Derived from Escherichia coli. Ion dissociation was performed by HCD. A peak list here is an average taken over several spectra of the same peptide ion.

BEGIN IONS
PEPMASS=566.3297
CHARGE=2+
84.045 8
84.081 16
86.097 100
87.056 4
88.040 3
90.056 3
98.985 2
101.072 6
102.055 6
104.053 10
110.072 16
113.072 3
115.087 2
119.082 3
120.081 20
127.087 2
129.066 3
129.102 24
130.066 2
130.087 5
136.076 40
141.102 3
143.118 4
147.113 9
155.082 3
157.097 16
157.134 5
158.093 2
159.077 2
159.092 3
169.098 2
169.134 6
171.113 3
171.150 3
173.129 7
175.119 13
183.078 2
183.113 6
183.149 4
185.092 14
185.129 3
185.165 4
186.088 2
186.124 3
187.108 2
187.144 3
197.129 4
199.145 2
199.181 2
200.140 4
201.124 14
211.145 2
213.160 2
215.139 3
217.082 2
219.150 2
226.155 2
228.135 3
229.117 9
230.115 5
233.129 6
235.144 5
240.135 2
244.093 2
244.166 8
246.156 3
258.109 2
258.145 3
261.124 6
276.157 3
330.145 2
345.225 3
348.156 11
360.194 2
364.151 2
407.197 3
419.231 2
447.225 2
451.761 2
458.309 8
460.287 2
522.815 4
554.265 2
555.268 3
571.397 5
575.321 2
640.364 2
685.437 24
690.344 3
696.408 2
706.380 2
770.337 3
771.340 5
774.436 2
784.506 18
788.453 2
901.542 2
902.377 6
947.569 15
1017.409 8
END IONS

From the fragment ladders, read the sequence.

Precursor neutral mass is 1130.645 Da (m/z 566.3297, charge state 2+).

In the y series, reading runs from the C-terminus and begins at water plus a proton (19.018):
y1 175.119: +156.101 = R
y2 246.156: +71.037 = A
y3 345.225: +99.069 = V
y4 458.309: +113.084 = L/I
y5 571.397: +113.088 = L/I
y6 685.437: +114.040 = N
y7 784.506: +99.069 = V
y8 947.569: +163.063 = Y
From the last y ion to the whole peptide (MH+): 184.08 = a mass that would fit P + S

We read the b series from the N-terminus, starting from a proton (1.007):
b2 185.092: +184.085 = a mass that would fit P + S
b3 348.156: +163.064 = Y
b4 447.225: +99.069 = V

Partial sequence: [184.085]YVNLLVAR. Mass does not tell L from I, so L stands for either.

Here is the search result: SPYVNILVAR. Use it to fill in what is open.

Gap 184.085 -> SP (184.085)
Total: 1130.645 Da calculated, 1130.645 Da from the precursor.

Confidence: 99%
Fragment ions:
- L/I immonium, 86.10
- N immonium, 87.06
- Y immonium, 136.08
- internal VA-CO, 143.12
- a2, 157.10
- y1-NH3, 158.09
- internal VA, 171.11
- y1, 175.12
- b2, 185.09
- internal LV-CO, 185.17
- internal NI-CO, 200.14
- internal LV, 213.16
- internal NI, 228.14
- internal PY-CO, 233.13
- y2, 246.16
- internal PY, 261.12
- b3-H2O, 330.15
- y3, 345.23
- b3, 348.16
- internal PYV, 360.19
- a4, 419.23
- b4, 447.23
- y4, 458.31
- y9²⁺, 522.82
- y5, 571.40
- y6, 685.44
- y7, 784.51
- y8, 947.57